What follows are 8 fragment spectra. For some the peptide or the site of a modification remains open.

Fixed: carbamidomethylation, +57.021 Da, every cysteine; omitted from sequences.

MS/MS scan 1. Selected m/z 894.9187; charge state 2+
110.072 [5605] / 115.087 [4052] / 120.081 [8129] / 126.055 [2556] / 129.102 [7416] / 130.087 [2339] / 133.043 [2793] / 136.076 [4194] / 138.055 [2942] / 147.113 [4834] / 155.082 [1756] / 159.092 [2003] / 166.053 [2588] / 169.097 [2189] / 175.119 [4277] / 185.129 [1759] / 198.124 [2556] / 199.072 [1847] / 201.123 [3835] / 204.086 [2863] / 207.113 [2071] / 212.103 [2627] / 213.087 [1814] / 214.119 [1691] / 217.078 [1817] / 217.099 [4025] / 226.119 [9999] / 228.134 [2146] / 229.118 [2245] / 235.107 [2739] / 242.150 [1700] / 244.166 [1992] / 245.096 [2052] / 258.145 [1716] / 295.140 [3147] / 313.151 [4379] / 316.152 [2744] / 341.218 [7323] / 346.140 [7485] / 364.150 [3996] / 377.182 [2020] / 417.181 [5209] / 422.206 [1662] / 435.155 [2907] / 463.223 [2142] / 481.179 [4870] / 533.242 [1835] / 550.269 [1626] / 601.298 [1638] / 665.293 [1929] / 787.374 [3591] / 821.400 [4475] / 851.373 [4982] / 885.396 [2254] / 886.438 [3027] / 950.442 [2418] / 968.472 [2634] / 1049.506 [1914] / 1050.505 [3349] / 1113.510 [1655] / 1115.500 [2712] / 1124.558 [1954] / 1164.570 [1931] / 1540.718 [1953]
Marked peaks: 147.113 y1 +K, 422.206 y3 +M[Oxidation]Q, 550.269 y4 +Q, 665.293 y5 +D, 851.373 y6 +W, 950.442 y7 +V, 1113.510 y8 +Y, 235.107 b2 +FS, 364.150 b3 +E, 463.223 b4 +V, 1124.558 b9, 129.102 y1-H2O, 130.087 y1-NH3, 258.145 y2-NH3, 533.242 y4-NH3, 601.298 y5-CH4SO, 787.374 y6-CH4SO, 886.438 y7-CH4SO, 1049.506 y8-CH4SO, 217.099 b2-H2O, 346.140 b3-H2O, 207.113 a2, 316.152 internal SEV, 377.182 internal VNY, 120.081 immonium F, 136.076 immonium Y, 159.092 immonium W
Top hit: FSEVVNYVWDQM[Oxidation]QK, 99%
Mods: oxidation on M12

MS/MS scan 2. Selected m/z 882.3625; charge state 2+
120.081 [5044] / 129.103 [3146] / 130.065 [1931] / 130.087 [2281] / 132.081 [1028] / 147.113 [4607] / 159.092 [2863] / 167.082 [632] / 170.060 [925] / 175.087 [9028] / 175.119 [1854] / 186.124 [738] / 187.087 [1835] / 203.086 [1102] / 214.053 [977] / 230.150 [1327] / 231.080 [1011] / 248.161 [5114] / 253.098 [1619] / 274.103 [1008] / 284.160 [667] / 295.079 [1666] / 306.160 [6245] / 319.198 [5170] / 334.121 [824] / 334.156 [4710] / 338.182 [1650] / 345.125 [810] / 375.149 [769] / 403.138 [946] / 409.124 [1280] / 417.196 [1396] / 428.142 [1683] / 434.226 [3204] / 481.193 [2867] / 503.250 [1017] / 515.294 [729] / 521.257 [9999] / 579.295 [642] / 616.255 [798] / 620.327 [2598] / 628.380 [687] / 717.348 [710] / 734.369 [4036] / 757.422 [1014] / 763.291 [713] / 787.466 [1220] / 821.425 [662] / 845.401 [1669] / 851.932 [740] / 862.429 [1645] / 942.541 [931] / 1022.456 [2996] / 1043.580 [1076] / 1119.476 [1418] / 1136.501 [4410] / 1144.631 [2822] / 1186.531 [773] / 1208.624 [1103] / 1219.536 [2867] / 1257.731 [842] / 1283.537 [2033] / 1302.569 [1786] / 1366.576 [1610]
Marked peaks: 147.113 y1 +K, 248.161 y2 +T, 319.198 y3 +A, 434.226 y4 +D, 521.257 y5 +S, 620.327 y6 +V, 734.369 y7 +N, 862.429 y8 +Q, 1022.456 y9 +C, 1136.501 y10 +N, 1283.537 y11 +M[Oxidation], 334.156 b2 +FW, 481.193 b3 +M[Oxidation], 129.103 y1-H2O, 130.087 y1-NH3, 230.150 y2-H2O, 417.196 y4-NH3, 503.250 y5-H2O, 717.348 y7-NH3, 845.401 y8-NH3, 1119.476 y10-NH3, 1219.536 y11-CH4SO, 1366.576 y12-CH4SO, 306.160 a2, 274.103 internal SDA, 295.079 internal M[Oxidation]M[Oxidation], 334.121 internal WM[Oxidation], 375.149 internal SDAT, 403.138 internal NCQ, 409.124 internal M[Oxidation]M[Oxidation]N, 120.081 immonium F, 159.092 immonium W
Top hit: FWM[Oxidation]M[Oxidation]NCQNVSDATK, 99%
Mods: oxidation on M3 and oxidation on M4

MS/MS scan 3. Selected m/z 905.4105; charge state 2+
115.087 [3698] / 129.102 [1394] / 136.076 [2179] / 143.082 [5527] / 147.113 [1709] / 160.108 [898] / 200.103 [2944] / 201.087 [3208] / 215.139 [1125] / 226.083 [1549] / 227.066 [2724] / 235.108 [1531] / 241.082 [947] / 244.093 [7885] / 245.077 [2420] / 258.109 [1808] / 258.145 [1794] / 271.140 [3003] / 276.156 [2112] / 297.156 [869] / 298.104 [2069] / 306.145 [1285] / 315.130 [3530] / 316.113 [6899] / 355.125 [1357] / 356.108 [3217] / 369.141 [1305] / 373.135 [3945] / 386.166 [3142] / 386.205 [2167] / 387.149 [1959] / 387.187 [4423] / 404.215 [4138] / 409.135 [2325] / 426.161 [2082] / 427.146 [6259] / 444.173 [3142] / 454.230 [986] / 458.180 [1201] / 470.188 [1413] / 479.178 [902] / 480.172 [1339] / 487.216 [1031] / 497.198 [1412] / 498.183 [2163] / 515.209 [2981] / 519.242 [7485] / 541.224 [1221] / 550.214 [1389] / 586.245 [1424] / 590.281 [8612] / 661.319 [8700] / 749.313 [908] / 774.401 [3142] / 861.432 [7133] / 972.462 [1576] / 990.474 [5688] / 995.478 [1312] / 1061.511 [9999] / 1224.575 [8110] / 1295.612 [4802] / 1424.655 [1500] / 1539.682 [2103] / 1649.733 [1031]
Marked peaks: 147.113 y1 +K, 276.156 y2 +E, 404.215 y3 +Q, 519.242 y4 +D, 590.281 y5 +A, 661.319 y6 +A, 774.401 y7 +L, 861.432 y8 +S, 990.474 y9 +E, 1061.511 y10 +A, 1224.575 y11 +Y, 1295.612 y12 +A, 1424.655 y13 +E, 1539.682 y14 +D, 143.082 b2 +AA, 271.140 b3 +Q, 386.166 b4 +D, 515.209 b5 +E, 586.245 b6 +A, 749.313 b7 +Y, 129.102 y1-H2O, 258.145 y2-H2O, 386.205 y3-H2O, 387.187 y3-NH3, 972.462 y9-H2O, 1649.733 y15-H2O, 369.141 b4-NH3, 497.198 b5-H2O, 498.183 b5-NH3, 115.087 a2, 487.216 a5, 200.103 internal AQ, 201.087 internal EA, 227.066 internal DE-H2O, 235.108 internal AY, 244.093 internal QD, 245.077 internal DE, 258.109 internal QE, 298.104 internal DEA-H2O, 306.145 internal AYA, 315.130 internal AQD, 316.113 internal DEA, 355.125 internal QDE-H2O, 373.135 internal QDE, 444.173 internal AQDE, 479.178 internal DEAY, 136.076 immonium Y
Top hit: AAQDEAYAESLAADQEK, 99%
Mods: none

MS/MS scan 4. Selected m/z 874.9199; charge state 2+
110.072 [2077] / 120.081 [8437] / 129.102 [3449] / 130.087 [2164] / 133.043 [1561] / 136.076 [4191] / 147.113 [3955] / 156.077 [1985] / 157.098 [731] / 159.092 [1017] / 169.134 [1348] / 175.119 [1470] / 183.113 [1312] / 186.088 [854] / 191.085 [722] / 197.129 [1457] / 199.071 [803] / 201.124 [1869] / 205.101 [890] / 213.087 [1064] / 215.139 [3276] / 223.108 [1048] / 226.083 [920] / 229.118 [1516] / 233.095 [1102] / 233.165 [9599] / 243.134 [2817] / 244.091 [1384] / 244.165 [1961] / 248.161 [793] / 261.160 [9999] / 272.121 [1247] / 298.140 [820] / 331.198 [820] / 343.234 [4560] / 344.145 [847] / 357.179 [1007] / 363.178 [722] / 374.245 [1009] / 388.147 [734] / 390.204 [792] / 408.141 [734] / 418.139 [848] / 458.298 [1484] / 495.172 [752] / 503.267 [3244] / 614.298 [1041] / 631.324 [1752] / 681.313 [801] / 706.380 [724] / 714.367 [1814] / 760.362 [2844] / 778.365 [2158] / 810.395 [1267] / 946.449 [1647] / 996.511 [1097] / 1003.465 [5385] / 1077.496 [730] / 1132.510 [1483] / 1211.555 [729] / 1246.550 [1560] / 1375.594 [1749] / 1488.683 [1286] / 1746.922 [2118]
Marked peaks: 147.113 y1 +K, 343.234 y3 +PV, 503.267 y4 +C, 631.324 y5 +Q, 760.362 y6 +E, 946.449 y7 +W, 1003.465 y8 +G, 1132.510 y9 +E, 1375.594 y11 +EN, 1488.683 y12 +L, 261.160 b2 +LF, 374.245 b3 +L, 129.102 y1-H2O, 130.087 y1-NH3, 614.298 y5-NH3, 233.165 a2, 169.134 internal PV-CO, 197.129 internal PV, 215.139 internal LE-CO, 226.083 internal EN-H2O, 243.134 internal LE, 244.091 internal EN, 357.179 internal LEN, 390.204 internal FLE, 418.139 internal EQC, 120.081 immonium F, 133.043 immonium C(cam), 159.092 immonium W
Top hit: LFLENEGWEQCPVK, 99%
Mods: only the fixed ones

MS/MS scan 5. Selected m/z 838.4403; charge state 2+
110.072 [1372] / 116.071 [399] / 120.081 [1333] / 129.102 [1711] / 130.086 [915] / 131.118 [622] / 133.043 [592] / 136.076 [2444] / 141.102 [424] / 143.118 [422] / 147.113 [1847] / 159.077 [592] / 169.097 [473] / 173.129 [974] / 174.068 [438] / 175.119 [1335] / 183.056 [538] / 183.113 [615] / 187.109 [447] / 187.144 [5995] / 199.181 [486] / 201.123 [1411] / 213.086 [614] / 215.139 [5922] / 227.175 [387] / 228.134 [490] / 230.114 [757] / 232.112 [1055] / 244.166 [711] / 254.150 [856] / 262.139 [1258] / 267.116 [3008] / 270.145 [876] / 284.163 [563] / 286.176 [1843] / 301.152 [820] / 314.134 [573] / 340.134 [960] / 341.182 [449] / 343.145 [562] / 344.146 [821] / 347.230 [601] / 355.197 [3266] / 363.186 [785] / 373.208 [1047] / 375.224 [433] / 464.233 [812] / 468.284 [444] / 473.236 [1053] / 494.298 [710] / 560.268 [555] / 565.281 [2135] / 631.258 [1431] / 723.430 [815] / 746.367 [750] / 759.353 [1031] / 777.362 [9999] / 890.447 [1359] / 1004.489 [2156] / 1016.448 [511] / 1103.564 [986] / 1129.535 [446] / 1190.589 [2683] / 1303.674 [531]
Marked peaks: 147.113 y1 +K, 262.139 y2 +D, 363.186 y3 +T, 464.233 y4 +T, 565.281 y5 +T, 777.362 y7 +PD, 890.447 y8 +I, 1004.489 y9 +N, 1103.564 y10 +V, 1190.589 y11 +S, 1303.674 y12 +I, 215.139 b2 +TL, 286.176 b3 +A, 373.208 b4 +S, 129.102 y1-H2O, 130.086 y1-NH3, 759.353 y7-H2O, 355.197 b4-H2O, 468.284 b5-H2O, 187.144 a2, 159.077 internal AS, 169.097 internal SV-H2O, 173.129 internal SI-CO, 183.113 internal SI-H2O, 187.109 internal SV, 201.123 internal SI, 213.086 internal PD, 228.134 internal NI, 301.152 internal SVN, 314.134 internal PDT, 631.258 internal PDTTTD
Top hit: TLASISVNIPDTTTDK, 99%
Mods: none

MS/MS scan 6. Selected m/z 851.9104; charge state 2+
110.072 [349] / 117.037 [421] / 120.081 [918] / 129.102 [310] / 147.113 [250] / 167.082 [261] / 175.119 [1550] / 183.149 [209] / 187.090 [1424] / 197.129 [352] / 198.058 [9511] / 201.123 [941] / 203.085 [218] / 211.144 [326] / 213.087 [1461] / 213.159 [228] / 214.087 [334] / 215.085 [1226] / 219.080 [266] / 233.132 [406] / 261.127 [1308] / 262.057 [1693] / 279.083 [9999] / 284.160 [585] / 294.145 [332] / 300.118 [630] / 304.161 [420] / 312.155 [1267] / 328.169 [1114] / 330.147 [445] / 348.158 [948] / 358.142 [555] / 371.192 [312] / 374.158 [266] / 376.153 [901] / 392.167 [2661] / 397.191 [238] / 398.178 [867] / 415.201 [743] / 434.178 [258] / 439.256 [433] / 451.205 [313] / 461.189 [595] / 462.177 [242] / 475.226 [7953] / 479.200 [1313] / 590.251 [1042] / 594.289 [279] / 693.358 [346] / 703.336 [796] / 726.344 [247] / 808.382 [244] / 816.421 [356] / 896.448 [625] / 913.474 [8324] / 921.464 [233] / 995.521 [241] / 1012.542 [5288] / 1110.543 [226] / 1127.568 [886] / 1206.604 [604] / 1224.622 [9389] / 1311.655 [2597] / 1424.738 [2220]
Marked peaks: 175.119 y1 +R, 304.161 y2 +E, 475.226 y4 +GN, 590.251 y5 +D, 703.336 y6 +L, 816.421 y7 +L, 913.474 y8 +P, 1012.542 y9 +V, 1127.568 y10 +D, 1224.622 y11 +P, 1311.655 y12 +S, 1424.738 y13 +L, 279.083 b2 +MM[Oxidation], 392.167 b3 +L, 479.200 b4 +S, 896.448 y8-NH3, 995.521 y9-NH3, 1110.543 y10-NH3, 1206.604 y11-H2O, 215.085 b2-CH4SO, 328.169 b3-CH4SO, 374.158 b3-H2O, 415.201 b4-CH4SO, 461.189 b4-H2O, 726.344 b7-CH4SO, 451.205 a4, 183.149 internal PL-CO, 197.129 internal VP, 201.123 internal LS, 211.144 internal PL, 213.087 internal PD, 233.132 internal M[Oxidation]L-CO, 261.127 internal M[Oxidation]L, 300.118 internal SPD, 312.155 internal PDV, 330.147 internal M[Oxidation]LS-H2O, 348.158 internal M[Oxidation]LS, 439.256 internal PLLD
Top hit: MM[Oxidation]LSPDVPLLDGNER, 75%; M[Oxidation]MLSPDVPLLDGNER, 20%

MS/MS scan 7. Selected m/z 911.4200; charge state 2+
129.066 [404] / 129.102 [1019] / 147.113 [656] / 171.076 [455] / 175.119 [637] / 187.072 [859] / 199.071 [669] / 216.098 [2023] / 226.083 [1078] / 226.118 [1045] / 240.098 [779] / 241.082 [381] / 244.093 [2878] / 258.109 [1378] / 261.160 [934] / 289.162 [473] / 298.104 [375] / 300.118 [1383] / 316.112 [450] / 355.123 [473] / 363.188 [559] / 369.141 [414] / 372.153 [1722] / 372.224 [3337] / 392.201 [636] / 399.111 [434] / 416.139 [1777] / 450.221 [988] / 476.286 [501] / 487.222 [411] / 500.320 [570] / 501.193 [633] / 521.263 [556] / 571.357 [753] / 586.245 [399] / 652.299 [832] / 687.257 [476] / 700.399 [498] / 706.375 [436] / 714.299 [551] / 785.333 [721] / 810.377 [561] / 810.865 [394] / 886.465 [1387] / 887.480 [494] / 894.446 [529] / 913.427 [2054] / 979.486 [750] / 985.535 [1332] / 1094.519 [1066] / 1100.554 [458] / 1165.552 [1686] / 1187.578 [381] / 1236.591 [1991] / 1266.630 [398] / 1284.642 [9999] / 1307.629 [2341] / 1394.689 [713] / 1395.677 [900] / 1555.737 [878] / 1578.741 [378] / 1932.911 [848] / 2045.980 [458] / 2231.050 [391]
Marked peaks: 147.113 y1 +K, 476.286 y4 +SNK, 706.375 y6 +TE, 979.486 y9 +AAM, 1094.519 y10 +D, 1165.552 y11 +A, 1236.591 y12 +A, 1307.629 y13 +A, 1578.741 y16 +GDV, 244.093 b2 +NE, 416.139 b4 +GD, 586.245 b6 +VA, 129.102 y1-H2O, 372.224 y3-NH3, 226.083 b2-H2O, 399.111 b4-NH3, 216.098 a2, 258.109 internal AAD
Top hit: NEGDVAAADAAMTESNKK, 99%
Mods: none

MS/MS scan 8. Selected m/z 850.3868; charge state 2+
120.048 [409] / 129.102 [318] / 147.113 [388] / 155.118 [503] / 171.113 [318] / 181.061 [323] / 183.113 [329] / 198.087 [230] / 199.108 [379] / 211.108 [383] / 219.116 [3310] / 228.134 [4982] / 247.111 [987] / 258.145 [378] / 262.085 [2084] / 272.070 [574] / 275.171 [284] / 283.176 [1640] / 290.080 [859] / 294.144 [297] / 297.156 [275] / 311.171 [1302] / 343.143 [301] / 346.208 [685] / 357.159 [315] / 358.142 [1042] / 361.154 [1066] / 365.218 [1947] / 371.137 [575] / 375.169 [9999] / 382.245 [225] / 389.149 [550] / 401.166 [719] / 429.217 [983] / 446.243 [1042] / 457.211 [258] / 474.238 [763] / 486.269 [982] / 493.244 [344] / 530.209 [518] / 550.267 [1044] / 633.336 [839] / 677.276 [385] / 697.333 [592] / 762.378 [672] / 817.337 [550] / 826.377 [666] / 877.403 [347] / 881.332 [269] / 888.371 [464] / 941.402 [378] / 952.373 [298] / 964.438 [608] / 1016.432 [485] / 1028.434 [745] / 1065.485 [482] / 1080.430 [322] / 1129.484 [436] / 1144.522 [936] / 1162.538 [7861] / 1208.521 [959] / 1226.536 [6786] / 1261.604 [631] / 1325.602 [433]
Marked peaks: 147.113 y1 +K, 275.171 y2 +Q, 346.208 y3 +A, 493.244 y4 +M[Oxidation], 550.267 y5 +G, 697.333 y6 +F, 826.377 y7 +E, 941.402 y8 +D, 1028.434 y9 +S, 1129.484 y10 +T, 1226.536 y11 +P, 1325.602 y12 +V, 228.134 b2 +LN, 375.169 b3 +M[Oxidation], 474.238 b4 +V, 129.102 y1-H2O, 258.145 y2-NH3, 486.269 y5-CH4SO, 633.336 y6-CH4SO, 762.378 y7-CH4SO, 877.403 y8-CH4SO, 964.438 y9-CH4SO, 1065.485 y10-CH4SO, 1162.538 y11-CH4SO, 1208.521 y11-H2O, 1261.604 y12-CH4SO, 211.108 b2-NH3, 311.171 b3-CH4SO, 357.159 b3-H2O, 358.142 b3-NH3, 457.211 b4-NH3, 446.243 a4, 171.113 internal PT-CO, 199.108 internal PT, 219.116 internal M[Oxidation]V-CO, 247.111 internal M[Oxidation]V, 262.085 internal NM[Oxidation], 361.154 internal NM[Oxidation]V, 401.166 internal PTSD, 530.209 internal PTSDE, 677.276 internal PTSDEF
Top hit: LNM[Oxidation]VPTSDEFGM[Oxidation]AQK, 99%
Mods: oxidation on M3 and oxidation on M12

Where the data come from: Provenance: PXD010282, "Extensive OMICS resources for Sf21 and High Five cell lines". The study covers Spodoptera frugiperda and Trichoplusia ni. Protein cleavage by trypsin. Note that fragments of known charge are reported as if singly charged.